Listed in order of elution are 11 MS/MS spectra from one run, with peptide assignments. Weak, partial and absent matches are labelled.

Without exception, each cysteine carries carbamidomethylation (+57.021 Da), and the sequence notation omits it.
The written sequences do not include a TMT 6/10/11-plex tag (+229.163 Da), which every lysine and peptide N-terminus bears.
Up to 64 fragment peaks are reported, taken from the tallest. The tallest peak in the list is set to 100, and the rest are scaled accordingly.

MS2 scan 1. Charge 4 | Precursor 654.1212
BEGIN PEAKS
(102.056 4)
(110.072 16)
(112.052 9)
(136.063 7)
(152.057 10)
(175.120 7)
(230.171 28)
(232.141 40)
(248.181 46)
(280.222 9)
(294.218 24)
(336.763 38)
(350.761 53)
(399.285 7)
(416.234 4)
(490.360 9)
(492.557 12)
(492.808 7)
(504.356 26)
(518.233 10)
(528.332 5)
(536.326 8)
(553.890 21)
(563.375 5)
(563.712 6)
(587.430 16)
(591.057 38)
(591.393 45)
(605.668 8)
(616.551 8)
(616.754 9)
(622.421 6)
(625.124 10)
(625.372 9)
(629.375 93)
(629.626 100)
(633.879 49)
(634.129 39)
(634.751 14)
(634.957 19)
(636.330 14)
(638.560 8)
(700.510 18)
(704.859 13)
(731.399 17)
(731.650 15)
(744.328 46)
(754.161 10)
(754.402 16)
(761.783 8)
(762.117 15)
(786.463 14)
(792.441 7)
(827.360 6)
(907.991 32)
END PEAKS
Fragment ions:
629.63,p-H3PO4++++ 13C
629.38,p-H3PO4++++
350.76,b2++
744.33,y7
232.14,y2
907.99,y15-H3PO4++
230.17,whole tag
504.36,b5++
294.22,b1++
553.89,b6++
700.51,b2
754.40,y12-H3PO4++
587.43,b1
110.07,imm(H)
636.33,y10-H3PO4++
704.86,y11-H3PO4++
518.23,y5
399.29,b3++
175.12,y1
622.42,b7++
827.36,y8-H2O
102.06,imm(E)
Top candidate: KIPPLVHS[Phospho]KTPEGNN[Deamidated]GR as its M+1 isotope
ID confidence: 70%

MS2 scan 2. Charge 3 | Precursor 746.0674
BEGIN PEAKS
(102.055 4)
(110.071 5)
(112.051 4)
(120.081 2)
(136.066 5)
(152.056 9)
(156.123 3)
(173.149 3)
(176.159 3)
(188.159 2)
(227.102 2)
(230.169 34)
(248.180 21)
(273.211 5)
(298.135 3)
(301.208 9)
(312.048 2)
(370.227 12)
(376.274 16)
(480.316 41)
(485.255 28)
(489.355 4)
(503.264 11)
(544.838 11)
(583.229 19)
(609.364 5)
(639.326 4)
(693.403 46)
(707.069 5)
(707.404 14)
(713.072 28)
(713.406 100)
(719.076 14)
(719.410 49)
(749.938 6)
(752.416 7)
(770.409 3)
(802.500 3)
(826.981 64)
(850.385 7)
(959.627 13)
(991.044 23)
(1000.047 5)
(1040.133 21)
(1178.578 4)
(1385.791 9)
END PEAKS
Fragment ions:
713.41,p-H3PO4+++ 13C
826.98,y11++
693.40,y8++
480.32,y4++
230.17,whole tag
713.07,p-H3PO4+++
485.26,b3-H3PO4
583.23,b3
376.27,y1
959.63,y4
370.23,b2-H3PO4
544.84,y5++
301.21,b1
1385.79,y8
850.39,b6
752.42,b6-H3PO4
749.94,y9++
273.21,a1
609.36,y6++
639.33,b5-H3PO4
1178.58,b10-H3PO4
102.06,imm(E)
227.10,int(EP)
Top candidate: AS[Phospho]DPGLPAEEPKEK as its M+1 isotope
ID confidence: 99%

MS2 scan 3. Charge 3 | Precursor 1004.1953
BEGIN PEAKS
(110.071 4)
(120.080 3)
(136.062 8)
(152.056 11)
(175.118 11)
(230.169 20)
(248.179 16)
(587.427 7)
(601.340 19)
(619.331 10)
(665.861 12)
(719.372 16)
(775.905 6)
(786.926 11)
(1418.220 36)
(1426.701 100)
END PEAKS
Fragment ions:
1418.22,b18++
230.17,whole tag
601.34,y5
719.37,b8++
665.86,y9++
786.93,y11++
175.12,y1
619.33,b6++
587.43,b1
775.91,b9++
120.08,imm(F)
Top candidate: KFEEMNAELEENKELAQNR as its M+1 isotope
ID confidence: 65%
Alternative assignments: KFEEMNAELEEN[Deamidated]KELAQNR, 20%
Deamidation and a 13C precursor both add about 1 Da.

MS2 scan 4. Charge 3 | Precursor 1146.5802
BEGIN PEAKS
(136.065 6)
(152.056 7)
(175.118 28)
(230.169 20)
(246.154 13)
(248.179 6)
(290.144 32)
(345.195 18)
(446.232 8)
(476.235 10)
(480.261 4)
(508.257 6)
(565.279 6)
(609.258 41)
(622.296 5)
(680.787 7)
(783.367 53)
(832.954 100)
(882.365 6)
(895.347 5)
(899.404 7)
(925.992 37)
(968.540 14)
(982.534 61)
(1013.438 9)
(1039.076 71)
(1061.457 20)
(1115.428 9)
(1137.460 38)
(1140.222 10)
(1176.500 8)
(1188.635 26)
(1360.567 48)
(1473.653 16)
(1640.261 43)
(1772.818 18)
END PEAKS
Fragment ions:
832.95,b8++
1039.08,b11++
982.53,b10++
783.37,y7
1360.57,y12
925.99,b9++
175.12,y1
1188.64,b14++
230.17,whole tag
1061.46,y9
1772.82,y15
1473.65,y13
246.15,y2
476.24,b2
446.23,y4
680.79,y12++
Top candidate: MDKEETKDWILPSDYDHAEAEAR as its M+1 isotope
ID confidence: 98%

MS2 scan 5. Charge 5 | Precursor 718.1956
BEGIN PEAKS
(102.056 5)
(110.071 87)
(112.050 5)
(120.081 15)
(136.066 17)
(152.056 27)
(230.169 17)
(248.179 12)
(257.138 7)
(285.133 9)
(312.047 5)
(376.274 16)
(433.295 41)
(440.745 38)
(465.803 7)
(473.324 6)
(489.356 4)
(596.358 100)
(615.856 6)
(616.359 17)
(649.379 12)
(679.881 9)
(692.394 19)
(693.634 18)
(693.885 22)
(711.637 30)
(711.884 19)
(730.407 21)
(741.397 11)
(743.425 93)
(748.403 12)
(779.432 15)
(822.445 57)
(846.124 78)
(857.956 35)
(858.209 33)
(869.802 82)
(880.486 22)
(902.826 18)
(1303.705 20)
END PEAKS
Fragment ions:
596.36,y3
743.43,y4
110.07,imm(H)
869.80,b17+++
846.12,b16+++
822.45,b15+++
433.30,y2
440.75,y5++
880.49,y5
730.41,b13+++
692.39,b12+++
902.83,b18+++
230.17,whole tag
616.36,b10+++
376.27,y1
779.43,b14+++
120.08,imm(F)
649.38,b11+++
679.88,b8++
285.13,int(HF)
465.80,b4++
257.14,int(HF-CO)
615.86,b7++
102.06,imm(E)
Top candidate: LKTEGNEQMKVENFEAAVHFYGK as its M+1 isotope
ID confidence: 85%
Alternative assignments: LKTEGNEQMKVEN[Deamidated]FEAAVHFYGK, 10%
Deamidation and a 13C precursor both add about 1 Da.

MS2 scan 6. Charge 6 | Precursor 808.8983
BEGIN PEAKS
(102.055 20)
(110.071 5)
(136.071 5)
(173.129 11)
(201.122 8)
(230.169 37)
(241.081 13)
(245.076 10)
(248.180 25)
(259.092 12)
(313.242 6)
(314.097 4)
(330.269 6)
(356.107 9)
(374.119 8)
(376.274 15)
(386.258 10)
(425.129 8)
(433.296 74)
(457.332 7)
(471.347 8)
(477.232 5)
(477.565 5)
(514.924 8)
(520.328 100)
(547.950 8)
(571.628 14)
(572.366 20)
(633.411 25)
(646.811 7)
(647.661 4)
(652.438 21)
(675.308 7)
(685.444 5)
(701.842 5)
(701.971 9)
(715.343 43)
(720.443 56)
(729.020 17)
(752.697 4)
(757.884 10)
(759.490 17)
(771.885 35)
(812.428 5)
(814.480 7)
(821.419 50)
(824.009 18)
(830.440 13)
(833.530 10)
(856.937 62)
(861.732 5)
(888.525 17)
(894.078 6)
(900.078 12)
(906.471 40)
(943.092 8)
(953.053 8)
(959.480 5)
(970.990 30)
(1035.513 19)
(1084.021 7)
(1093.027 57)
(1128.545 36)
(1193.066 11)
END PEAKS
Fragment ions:
520.33,y3
433.30,y2
856.94,b15-H3PO4++
1093.03,b19-H3PO4++
720.44,y5
821.42,b14-H3PO4++
715.34,b12-H3PO4++
906.47,b16-H3PO4++
230.17,whole tag
1128.55,b20-H3PO4++
771.89,b13-H3PO4++
970.99,b17-H3PO4++
633.41,y4
652.44,y8++
102.06,imm(E)
1035.51,b18-H3PO4++
824.01,y11++
888.53,y12++
759.49,y10++
376.27,y1
241.08,int(EE-H2O)
259.09,int(EE)
1193.07,b21-H3PO4++
173.13,int(IS-CO)
245.08,int(ED)
833.53,y6
701.97,y9++
356.11,int(EED-H2O)
374.12,int(EED)
953.05,y13++
471.35,int(KL)
201.12,int(IS)
646.81,b11-H3PO4++
457.33,int(VK)
110.07,imm(H)
685.44,int(DVKL)
Top candidate: CGS[Phospho]GPVHISGQ[Deamidated]HLVAVEEDAESEDEEEEDVKLLSISGK as its M+1 isotope
ID confidence: 90%

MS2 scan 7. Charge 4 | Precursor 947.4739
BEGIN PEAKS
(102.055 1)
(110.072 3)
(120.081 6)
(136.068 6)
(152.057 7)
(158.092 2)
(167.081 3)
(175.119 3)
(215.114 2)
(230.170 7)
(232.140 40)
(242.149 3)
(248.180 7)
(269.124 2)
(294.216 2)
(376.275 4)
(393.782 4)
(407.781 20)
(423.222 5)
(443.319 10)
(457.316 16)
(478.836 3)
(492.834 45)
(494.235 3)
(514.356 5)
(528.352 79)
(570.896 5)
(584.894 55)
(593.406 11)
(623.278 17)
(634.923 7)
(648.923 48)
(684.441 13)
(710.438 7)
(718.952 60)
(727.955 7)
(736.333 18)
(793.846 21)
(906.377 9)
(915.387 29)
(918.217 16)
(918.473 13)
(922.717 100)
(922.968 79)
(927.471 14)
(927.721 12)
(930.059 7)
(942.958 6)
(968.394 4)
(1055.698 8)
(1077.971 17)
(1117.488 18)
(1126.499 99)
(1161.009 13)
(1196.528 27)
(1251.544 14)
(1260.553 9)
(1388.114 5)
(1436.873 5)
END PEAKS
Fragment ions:
922.72,p-H3PO4++++
1126.50,y19++
922.97,p-H3PO4++++ 13C
528.35,b6++
718.95,b10-H3PO4++
584.89,b7++
648.92,b8++
492.83,b5++
232.14,y2
915.39,y15++
1196.53,y21-H3PO4++
793.85,y13++
407.78,b3++
736.33,y12++
1117.49,y19-H2O++
623.28,y5
1077.97,y18++
457.32,b4++
684.44,b9++
1161.01,y20-H3PO4++
906.38,y15-H2O++
1260.55,y22-H3PO4++
1055.70,b6
230.17,whole tag
930.06,b14-H3PO4++
120.08,imm(F)
942.96,p-NH3++++
423.22,int(PPLD)
175.12,y1
494.24,y4
242.15,int(LQ)
158.09,y1-NH3
294.22,b1++
215.11,y2-NH3
102.06,imm(E)
Top candidate: KVQVAALQAS[Phospho]PPLDQDDRAFEVMDEFDGR as its M+1 isotope
ID confidence: 99%

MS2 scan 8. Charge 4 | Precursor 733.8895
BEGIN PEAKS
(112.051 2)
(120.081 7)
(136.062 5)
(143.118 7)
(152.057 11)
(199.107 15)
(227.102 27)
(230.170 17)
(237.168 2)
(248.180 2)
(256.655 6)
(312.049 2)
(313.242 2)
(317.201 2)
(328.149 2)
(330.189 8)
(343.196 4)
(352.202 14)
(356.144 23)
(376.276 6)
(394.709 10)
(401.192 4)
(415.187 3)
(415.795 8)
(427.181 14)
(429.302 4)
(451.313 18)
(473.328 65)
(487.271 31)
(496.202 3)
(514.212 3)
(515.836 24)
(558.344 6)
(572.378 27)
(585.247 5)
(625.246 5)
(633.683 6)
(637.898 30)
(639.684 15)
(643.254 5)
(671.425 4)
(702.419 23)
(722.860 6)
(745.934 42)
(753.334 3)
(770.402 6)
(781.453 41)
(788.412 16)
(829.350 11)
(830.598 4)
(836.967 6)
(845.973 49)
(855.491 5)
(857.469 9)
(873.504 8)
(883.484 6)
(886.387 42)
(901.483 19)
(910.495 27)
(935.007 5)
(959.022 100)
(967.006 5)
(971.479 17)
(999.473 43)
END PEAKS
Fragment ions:
473.33,y2
845.97,y11++
999.47,b7
745.93,y9++
886.39,b6
781.45,y10++
487.27,b3-H3PO4
637.90,y7++
910.50,y12++
572.38,y6++
515.84,y5++
702.42,y8++
451.31,y4++
230.17,whole tag
971.48,a7
788.41,b6-H3PO4
415.80,y3++
120.08,imm(F)
558.34,int(EAK)
836.97,y11-H2O++
376.28,y1
585.25,b3
671.43,int(LEAK)
429.30,int(AK)
317.20,b1
237.17,y2++
Top candidate: ST[Phospho]SPFGIP[Oxidation]EEASEMLEAKPK as its M+1 isotope
ID confidence: 85%

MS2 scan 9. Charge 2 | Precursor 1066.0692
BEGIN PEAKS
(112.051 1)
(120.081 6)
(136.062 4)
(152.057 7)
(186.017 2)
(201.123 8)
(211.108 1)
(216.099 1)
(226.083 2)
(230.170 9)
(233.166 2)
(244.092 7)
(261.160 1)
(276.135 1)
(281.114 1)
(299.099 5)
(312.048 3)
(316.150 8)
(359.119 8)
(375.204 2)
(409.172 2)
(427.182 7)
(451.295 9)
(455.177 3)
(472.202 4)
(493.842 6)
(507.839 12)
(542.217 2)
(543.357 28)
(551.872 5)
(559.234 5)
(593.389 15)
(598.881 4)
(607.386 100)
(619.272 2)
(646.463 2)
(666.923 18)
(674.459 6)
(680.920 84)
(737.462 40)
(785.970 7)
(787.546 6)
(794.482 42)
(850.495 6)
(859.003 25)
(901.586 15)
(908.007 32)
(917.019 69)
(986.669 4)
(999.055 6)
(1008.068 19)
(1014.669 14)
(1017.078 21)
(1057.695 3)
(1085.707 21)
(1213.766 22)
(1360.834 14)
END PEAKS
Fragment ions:
607.39,b7++
680.92,b8++
794.48,b10++
737.46,b9++
908.01,b12-NH3++
859.00,b11++
1213.77,b7
1085.71,b6
901.59,b4
1014.67,b5
1360.83,b8
230.17,whole tag
201.12,y2-H3PO4
316.15,y3-H3PO4
359.12,int(NED)
244.09,int(NE)
785.97,b10-NH3++
787.55,b3
850.50,b11-NH3++
120.08,imm(F)
674.46,b2
299.10,y2
559.23,y5-H3PO4
472.20,int(LNED)
986.67,a5
375.20,int(FLN)
646.46,a2
226.08,int(NE-H2O)
186.02,y1
233.17,int(FL-CO)
276.14,int(QF)
216.10,int(NE-CO)
261.16,int(FL)
Top candidate: SKLNLAQFLNEDLS[Phospho] as its M+1 isotope
ID confidence: 99%

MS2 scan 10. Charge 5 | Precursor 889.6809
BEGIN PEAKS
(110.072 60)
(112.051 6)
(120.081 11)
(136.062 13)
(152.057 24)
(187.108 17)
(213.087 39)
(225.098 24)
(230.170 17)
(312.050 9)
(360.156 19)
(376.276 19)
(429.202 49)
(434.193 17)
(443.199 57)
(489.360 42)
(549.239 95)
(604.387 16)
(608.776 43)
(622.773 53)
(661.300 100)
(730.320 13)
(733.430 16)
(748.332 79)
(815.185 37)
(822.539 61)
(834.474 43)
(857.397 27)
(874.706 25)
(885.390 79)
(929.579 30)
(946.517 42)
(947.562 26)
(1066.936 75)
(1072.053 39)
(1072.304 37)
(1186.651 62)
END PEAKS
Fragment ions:
661.30,b5
549.24,b9++
748.33,b6
885.39,b7
822.54,y10++
110.07,imm(H)
443.20,b7++
622.77,b10++
834.47,y5
489.36,y2
213.09,int(PD)
815.19,y15+++
929.58,y12++
857.40,a7
947.56,y6
225.10,int(SH)
360.16,int(PDF)
376.28,y1
434.19,b7-H2O++
230.17,whole tag
733.43,y4
604.39,y3
730.32,b6-H2O
120.08,imm(F)
Top candidate: DGSGDSHPDFPEDADIDLKDVDKILLITEDLK as its M+2 isotope
ID confidence: 90%

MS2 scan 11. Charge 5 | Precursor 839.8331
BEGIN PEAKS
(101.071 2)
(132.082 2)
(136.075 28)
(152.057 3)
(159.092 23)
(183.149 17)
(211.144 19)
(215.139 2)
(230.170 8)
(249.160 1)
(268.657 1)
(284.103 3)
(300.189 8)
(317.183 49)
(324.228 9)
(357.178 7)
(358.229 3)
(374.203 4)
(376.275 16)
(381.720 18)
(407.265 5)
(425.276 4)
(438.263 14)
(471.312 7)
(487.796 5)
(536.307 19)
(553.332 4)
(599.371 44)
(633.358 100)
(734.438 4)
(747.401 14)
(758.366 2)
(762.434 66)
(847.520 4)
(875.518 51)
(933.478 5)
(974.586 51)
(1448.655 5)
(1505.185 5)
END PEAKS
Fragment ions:
633.36,y3
762.43,b5
974.59,b7
875.52,b6
317.18,y3++
599.37,b4
136.08,imm(Y)
159.09,imm(W)
536.31,y2
211.14,int(PI)
183.15,int(PI-CO)
376.28,y1
747.40,y4
324.23,int(PIL)
230.17,whole tag
471.31,b3
933.48,y5
1448.66,y20++
734.44,a5
847.52,a6
425.28,int(PILT)
374.20,y4++
553.33,int(PILTQ)
358.23,b2
101.07,imm(Q)
215.14,int(LT)
268.66,y2++
Top candidate: GALQYLVPILTQTLTKQDENDDDDDWNPCK as its M+2 isotope
ID confidence: 85%

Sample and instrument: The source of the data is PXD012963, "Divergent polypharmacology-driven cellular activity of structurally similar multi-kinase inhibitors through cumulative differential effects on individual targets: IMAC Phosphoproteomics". Organism: Homo sapiens. Enzymatic digestion was performed using trypsin. MS used: Q Exactive.